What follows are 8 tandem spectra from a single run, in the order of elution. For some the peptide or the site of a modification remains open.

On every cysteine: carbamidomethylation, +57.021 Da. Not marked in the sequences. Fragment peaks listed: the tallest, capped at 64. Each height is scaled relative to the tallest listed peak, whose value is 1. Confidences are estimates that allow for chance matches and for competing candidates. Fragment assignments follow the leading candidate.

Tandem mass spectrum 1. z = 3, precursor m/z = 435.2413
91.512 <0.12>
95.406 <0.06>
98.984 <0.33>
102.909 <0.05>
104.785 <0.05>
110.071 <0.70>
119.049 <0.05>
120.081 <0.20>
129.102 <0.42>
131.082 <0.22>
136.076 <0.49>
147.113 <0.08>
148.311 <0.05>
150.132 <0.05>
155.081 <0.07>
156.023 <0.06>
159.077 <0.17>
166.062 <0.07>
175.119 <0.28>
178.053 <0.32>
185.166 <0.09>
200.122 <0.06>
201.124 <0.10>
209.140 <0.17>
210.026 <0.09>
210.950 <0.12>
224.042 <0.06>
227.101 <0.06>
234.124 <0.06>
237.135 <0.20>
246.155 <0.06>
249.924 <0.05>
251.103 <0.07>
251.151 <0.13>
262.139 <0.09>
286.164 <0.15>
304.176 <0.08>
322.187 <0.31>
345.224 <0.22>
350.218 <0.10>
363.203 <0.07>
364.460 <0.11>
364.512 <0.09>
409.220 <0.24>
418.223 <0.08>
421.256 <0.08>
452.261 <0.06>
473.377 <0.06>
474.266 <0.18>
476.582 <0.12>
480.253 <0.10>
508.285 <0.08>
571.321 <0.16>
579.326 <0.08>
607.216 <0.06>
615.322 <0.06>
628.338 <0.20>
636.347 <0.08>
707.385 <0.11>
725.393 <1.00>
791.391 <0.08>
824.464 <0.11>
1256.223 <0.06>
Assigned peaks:
* 175.119 = y1 +R
* 246.155 = y2 +A
* 345.224 = y3 +V
* 474.266 = y4 +E
* 571.321 = y5 +P
* 286.164 = y5++
* 628.338 = y6 +G
* 725.393 = y7 +P
* 363.203 = y7++
* 824.464 = y8 +V
* 159.077 = b2 +AS
* 480.253 = b5 +AIH
* 579.326 = b6 +V
* 707.385 = y7-H2O
* 131.082 = a2
* 452.261 = a5
* 155.081 = internal PG
* 209.140 = internal HV-CO
* 227.101 = internal PE
* 237.135 = internal HV
* 251.151 = internal IH
* 322.187 = internal AIH
* 350.218 = internal IHV
* 409.220 = internal SAIH
* 421.256 = internal AIHV
* 110.071 = imm H
Best hit: ASAIHVPGPEVAR
Reliability: very high, 99%
Lower-ranked matches: -
Mods: none
Mass error: -1.8 ppm
Observed mass: 1302.702 Da
Specificity: one end was not made by the enzyme
Residues the ladder does not order: A1-S2, A3-H5

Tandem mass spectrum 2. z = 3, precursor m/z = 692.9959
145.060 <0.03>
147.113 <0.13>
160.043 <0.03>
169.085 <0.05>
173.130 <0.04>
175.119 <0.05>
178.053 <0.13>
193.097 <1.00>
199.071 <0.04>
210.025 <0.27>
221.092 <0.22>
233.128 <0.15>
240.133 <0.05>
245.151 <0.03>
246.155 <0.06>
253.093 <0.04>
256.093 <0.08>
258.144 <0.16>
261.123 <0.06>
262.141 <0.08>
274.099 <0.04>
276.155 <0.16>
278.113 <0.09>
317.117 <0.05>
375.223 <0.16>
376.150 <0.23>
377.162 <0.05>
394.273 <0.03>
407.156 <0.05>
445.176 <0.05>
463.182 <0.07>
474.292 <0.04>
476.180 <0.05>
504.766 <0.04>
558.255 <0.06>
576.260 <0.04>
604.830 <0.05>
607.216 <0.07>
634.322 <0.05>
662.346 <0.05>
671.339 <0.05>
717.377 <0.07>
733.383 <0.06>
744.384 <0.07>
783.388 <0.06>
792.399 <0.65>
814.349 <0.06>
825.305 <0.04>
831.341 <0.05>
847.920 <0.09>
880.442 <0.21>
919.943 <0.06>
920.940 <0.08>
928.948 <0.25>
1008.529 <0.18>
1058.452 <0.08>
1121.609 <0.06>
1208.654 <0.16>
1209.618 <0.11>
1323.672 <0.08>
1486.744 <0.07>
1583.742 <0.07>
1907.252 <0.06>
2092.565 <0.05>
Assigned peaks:
* 147.113 = y1 +K
* 276.155 = y2 +E
* 375.223 = y3 +V
* 474.292 = y4 +V
* 717.377 = y6 +NE
* 880.442 = y7 +Y
* 1008.529 = y8 +K
* 504.766 = y8++
* 1121.609 = y9 +I
* 1208.654 = y10 +S
* 604.830 = y10++
* 1323.672 = y11 +D
* 662.346 = y11++
* 1486.744 = y12 +Y
* 792.399 = y13++ +P
* 928.948 = y16++ +GSE
* 221.092 = b2 +GY
* 278.113 = b3 +G
* 258.144 = y2-H2O
* 783.388 = y13-H2O++
* 847.920 = y14-H2O++
* 919.943 = y16-H2O++
* 476.180 = b5-H2O
* 193.097 = a2
* 145.060 = internal GS
* 233.128 = internal PY-CO
* 261.123 = internal PY
* 376.150 = internal PYD
* 407.156 = internal YNE
* 463.182 = internal PYDS
Best hit: GYGSEPYDSIKYNEVVEK
Reliability: very high, 99%
Lower-ranked matches: -
Mods: none
Mass error: -1.4 ppm
Observed mass: 2075.966 Da
Specificity: one end was not made by the enzyme
Residues the ladder does not order: G1-Y2, S4-E5, N13-E14

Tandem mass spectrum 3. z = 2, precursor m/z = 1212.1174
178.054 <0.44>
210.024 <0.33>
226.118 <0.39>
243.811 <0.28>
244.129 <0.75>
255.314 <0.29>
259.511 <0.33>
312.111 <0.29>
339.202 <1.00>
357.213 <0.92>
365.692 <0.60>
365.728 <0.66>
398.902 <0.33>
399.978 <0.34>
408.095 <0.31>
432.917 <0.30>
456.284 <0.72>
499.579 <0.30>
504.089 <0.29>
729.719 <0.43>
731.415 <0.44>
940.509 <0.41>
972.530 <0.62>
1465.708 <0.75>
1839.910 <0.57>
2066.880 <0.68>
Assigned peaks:
* 972.530 = y9
* 1465.708 = y13
* 1839.910 = y17
* 244.129 = b2 +(carb)-VT
* 357.213 = b3 +I
* 456.284 = b4 +V
* 226.118 = b2-H2O
* 339.202 = b3-H2O
* 940.509 = b9-H2O
Best hit: (carb)-VTIVQSSTVYNDTPATIDKAEK
Reliability: very low, 20%
Lower-ranked matches: (carb)-VTIVQSSTVYNDTPATLDKAEK (very low, 20%); another sequence or form (low, 60%)
Observed mass: 2422.220 Da

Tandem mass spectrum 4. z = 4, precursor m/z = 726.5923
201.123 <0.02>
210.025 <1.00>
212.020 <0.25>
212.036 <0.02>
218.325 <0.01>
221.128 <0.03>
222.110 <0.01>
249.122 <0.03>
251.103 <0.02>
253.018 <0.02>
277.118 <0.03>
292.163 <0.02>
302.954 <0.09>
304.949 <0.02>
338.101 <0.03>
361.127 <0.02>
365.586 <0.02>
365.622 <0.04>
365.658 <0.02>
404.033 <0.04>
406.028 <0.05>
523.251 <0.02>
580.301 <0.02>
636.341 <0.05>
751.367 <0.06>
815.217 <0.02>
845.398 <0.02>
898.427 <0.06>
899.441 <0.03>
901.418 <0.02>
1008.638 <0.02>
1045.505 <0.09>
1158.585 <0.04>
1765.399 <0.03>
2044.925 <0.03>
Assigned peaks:
* 636.341 = y5
* 751.367 = y6 +D
* 898.427 = y7 +F
* 1045.505 = y8 +F
* 523.251 = y8++
* 1158.585 = y9 +L
* 901.418 = y23+++
* 201.123 = b2 +VT
Best hit: VTFEGSSEDYKESDAVLFFDGEKFR at M+1
Reliability: high, 90%
Lower-ranked matches: -
Mods: none
Organism: Arabidopsis thaliana
Observed mass: 2902.340 Da (M+1 peak)
Residues the ladder does not order: V1-T2, F3-V16, G21-R25

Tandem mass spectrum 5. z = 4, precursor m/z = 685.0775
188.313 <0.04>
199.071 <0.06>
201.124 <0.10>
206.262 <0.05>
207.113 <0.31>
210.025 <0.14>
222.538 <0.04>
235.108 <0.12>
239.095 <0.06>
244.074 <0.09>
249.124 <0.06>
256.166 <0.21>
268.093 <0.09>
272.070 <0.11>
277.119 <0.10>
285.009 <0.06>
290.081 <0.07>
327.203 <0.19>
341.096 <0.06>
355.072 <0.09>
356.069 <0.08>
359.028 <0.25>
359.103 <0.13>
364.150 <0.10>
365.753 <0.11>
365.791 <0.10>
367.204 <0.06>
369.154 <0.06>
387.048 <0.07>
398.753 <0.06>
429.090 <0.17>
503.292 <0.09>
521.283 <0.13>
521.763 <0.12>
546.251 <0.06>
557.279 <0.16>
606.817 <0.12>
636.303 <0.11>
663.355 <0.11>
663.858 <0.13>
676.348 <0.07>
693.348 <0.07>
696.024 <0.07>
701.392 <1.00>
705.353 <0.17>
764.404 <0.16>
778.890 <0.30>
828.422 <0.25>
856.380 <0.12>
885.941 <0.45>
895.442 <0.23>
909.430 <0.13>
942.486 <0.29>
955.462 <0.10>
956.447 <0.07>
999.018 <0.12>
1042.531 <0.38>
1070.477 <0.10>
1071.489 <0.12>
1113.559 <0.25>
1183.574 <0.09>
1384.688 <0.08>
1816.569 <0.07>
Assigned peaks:
* 503.292 = y4
* 701.392 = y6 +PT
* 705.353 = y11++
* 778.890 = y12++ +F
* 828.422 = y13++ +V
* 885.941 = y14++ +D
* 942.486 = y15++ +L
* 999.018 = y16++ +L
* 1042.531 = y17++ +S
* 290.081 = b2 +EC
* 272.070 = b2-H2O
* 359.103 = b3-H2O
* 364.150 = internal SFE
Best hit: ECSFESLLDVFWNRHDPTTLNR at M+1
Reliability: high, 90%
Lower-ranked matches: -
Mods: only the fixed ones
Observed mass: 2736.281 Da (M+1 peak)
Residues the ladder does not order: E1-C2, S3-E5, W12-D16, P17-T18, T19-R22

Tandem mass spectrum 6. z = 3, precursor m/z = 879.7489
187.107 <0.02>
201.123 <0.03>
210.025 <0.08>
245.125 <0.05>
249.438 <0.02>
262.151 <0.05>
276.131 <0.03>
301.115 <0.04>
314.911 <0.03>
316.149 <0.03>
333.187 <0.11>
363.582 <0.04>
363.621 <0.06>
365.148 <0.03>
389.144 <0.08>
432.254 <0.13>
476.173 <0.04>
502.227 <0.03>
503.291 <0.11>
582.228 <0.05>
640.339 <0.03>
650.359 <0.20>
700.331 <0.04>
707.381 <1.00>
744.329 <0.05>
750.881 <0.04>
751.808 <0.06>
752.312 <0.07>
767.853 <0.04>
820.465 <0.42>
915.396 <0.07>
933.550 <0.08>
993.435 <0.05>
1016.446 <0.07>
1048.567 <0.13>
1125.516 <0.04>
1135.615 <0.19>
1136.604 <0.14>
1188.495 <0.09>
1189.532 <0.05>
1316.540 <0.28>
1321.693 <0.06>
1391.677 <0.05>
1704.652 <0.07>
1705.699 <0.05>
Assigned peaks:
* 262.151 = y2 +SR
* 333.187 = y3 +A
* 432.254 = y4 +V
* 503.291 = y5 +A
* 650.359 = y6 +F
* 707.381 = y7 +G
* 820.465 = y8 +L
* 933.550 = y9 +L
* 1048.567 = y10 +D
* 1135.615 = y11 +S
* 1321.693 = y12 +W
* 744.329 = b6
* 915.396 = b8 +GN
* 1016.446 = b9 +T
* 1188.495 = b11 +GD
* 1316.540 = b12 +Q
* 751.808 = b13++ +W
* 245.125 = y2-NH3
* 476.173 = b4-H2O
* 365.148 = a3
* 301.115 = internal GDQ
* 316.149 = internal SDL
* 389.144 = internal WSD
* 502.227 = internal WSDL
* 752.312 = b13++ isotope
Best hit: (carb)-EGYTIHGNTGDQWSDLLGFAVASR
Reliability: moderate, 80%
Lower-ranked matches: another sequence or form (very low, 20%)
Observed mass: 2636.225 Da

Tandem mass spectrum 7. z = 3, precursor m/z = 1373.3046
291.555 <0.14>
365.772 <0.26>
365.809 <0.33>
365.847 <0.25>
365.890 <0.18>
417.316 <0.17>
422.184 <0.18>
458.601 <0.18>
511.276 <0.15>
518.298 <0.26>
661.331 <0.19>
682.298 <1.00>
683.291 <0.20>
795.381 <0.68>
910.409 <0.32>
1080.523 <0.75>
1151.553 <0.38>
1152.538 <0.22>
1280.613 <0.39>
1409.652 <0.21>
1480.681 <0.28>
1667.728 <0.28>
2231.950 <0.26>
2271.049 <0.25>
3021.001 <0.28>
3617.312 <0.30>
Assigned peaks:
* 422.184 = y3 +SCR
* 682.298 = y5 +PY
* 795.381 = y6 +L
* 910.409 = y7 +D
* 1080.523 = y9 +GI
* 1151.553 = y10 +A
* 1280.613 = y11 +E
* 1409.652 = y12 +E
* 1480.681 = y13 +A
Best hit: VKFITPEGELEVECDDDVYVLDAAEEAGIDLPYSCR at M+1
Reliability: high, 90%
Lower-ranked matches: -
Mods: only the fixed ones
Observed mass: 4116.892 Da (M+1 peak)
Residues the ladder does not order: V1-A23, G28-I29, P32-Y33, S34-R36

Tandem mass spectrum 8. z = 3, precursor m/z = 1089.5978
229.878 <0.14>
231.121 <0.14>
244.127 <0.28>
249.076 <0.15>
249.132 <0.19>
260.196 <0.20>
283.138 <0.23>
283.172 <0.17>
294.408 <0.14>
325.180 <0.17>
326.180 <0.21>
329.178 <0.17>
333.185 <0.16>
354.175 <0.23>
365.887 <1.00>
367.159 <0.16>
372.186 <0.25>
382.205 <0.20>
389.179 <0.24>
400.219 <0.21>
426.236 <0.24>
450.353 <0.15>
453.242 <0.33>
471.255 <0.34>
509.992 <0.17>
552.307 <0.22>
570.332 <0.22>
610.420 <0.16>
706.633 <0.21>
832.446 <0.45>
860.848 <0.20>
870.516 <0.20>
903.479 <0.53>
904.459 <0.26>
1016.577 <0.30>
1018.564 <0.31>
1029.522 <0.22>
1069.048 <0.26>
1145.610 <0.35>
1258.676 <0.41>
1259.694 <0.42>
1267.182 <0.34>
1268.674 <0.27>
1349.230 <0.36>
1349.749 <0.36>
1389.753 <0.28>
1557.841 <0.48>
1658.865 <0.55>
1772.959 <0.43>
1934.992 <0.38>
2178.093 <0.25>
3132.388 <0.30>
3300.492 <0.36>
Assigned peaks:
* 260.196 = y2 +LK
* 832.446 = y8
* 903.479 = y9 +A
* 1016.577 = y10 +L
* 1145.610 = y11 +E
* 1258.676 = y12 +L
* 1557.841 = y15 +AEV
* 1658.865 = y16 +T
* 1267.182 = y24++
* 329.178 = b4
* 400.219 = b5 +A
* 471.255 = b6 +A
* 570.332 = b7 +V
* 1389.753 = y26-NH3++
* 382.205 = b5-H2O
* 453.242 = b6-H2O
* 552.307 = b7-H2O
* 244.127 = internal ATA
Best hit: VGATAAVYTAAILEYLTAEVLELAGNASKDLK at M+1
Reliability: high, 90%
Lower-ranked matches: -
Mods: none
Organism: Arabidopsis thaliana
Observed mass: 3265.772 Da (M+1 peak)
Residues the ladder does not order: V1-T4, T9-L16, A18-V20, G25-D30, L31-K32

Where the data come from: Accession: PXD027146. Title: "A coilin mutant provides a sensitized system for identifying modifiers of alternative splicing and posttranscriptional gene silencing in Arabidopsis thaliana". Organism(s): Arabidopsis thaliana. Experimental condition: strain: Col-0; material: seedlings; time: 2 weeks old. The protease here was trypsin. The mass spectrometer used was Q Exactive, with HCD as the fragmentation method.